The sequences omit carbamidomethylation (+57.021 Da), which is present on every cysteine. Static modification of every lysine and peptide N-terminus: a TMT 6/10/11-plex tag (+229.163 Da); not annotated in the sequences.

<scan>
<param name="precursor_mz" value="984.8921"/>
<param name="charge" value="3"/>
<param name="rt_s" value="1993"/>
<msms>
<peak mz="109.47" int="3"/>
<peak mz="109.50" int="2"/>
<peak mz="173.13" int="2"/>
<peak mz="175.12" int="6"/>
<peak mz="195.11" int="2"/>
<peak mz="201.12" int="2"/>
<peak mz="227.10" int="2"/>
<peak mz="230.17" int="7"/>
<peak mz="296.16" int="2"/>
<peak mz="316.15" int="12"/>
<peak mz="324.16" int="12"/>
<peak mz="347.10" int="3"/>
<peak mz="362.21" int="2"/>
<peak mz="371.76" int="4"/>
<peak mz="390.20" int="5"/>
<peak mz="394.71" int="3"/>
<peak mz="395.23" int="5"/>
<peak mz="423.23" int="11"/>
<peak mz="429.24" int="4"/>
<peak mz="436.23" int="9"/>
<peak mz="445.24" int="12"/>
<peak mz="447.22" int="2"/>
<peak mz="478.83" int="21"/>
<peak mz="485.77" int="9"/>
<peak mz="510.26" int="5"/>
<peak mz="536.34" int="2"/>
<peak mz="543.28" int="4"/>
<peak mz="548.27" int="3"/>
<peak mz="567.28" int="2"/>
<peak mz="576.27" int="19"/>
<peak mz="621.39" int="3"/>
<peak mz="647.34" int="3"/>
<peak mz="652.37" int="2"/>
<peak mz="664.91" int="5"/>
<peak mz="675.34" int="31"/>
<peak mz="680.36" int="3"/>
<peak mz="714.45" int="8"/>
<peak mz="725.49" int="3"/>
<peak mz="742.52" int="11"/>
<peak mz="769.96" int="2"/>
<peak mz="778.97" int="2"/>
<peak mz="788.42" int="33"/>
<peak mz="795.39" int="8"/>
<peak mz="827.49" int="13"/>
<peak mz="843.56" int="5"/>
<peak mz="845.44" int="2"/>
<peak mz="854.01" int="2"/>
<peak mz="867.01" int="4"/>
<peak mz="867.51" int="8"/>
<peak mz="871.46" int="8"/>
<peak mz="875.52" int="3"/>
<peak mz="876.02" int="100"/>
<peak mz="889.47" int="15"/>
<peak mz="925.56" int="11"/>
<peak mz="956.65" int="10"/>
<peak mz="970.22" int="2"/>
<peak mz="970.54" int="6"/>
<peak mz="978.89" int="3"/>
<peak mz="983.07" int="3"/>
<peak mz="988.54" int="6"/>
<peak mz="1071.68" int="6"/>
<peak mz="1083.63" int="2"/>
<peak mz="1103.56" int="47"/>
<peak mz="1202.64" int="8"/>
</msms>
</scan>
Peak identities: int. TV-CO 173.13 | y1+ 175.12 | int. PP 195.11 | int. TV 201.12 | int. PE 227.10 | tag ion 230.17 | int. TVD 316.15 | int. PPE 324.16 | a1+ 362.21 | y4++ 371.76 | b1+ 390.20 | int. VPPE 423.23 | int. LTVD 429.24 | b2+ 447.22 | y6++ 478.83 | int. PPEVS 510.26 | y7++ 536.34 | a3+ 548.27 | int. PPEVSG 567.28 | b3+ 576.27 | y9++ 621.39 | a4+ 647.34 | y10++ 664.91 | b4+ 675.34 | y11++ 714.45 | y4-NH3+ 725.49 | y4+ 742.52 | y12-H2O++ 769.96 | y12++ 778.97 | b5+ 788.42 | y13++ 827.49 | y5+ 843.56 | y14-H2O++ 867.01 | y14-NH3++ 867.51 | b6-H2O+ 871.46 | y14++ 876.02 | b6+ 889.47 | y15++ 925.56 | y6+ 956.65 | p-H2O+++ 978.89 | y16++ 983.07 | b7+ 988.54 | y7+ 1071.68 | b8+ 1103.56 | b9+ 1202.64
Likeliest peptide: CGEVLTVDVPPEVSGIDLTPLKR - high
PTMs: only the fixed ones
Elemental formula: C125[13C]8H224N30[15N]2O40S
Error: +4.6 ppm
Explained intensity: 85%
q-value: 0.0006
Observed mass: 2951.654 Da
Order taken from the database: G15-I16, P20-K22

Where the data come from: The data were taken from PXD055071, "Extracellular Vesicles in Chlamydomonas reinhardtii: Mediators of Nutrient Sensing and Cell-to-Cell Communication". Source organism: Chlamydomonas reinhardtii. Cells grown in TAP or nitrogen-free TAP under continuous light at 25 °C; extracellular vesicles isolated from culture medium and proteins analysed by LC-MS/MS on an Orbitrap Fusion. Experimental condition: material: extracellular vesicles from culture medium. Protease for the digest: trypsin. Precursors were fragmented using HCD; instrument: Orbitrap Fusion.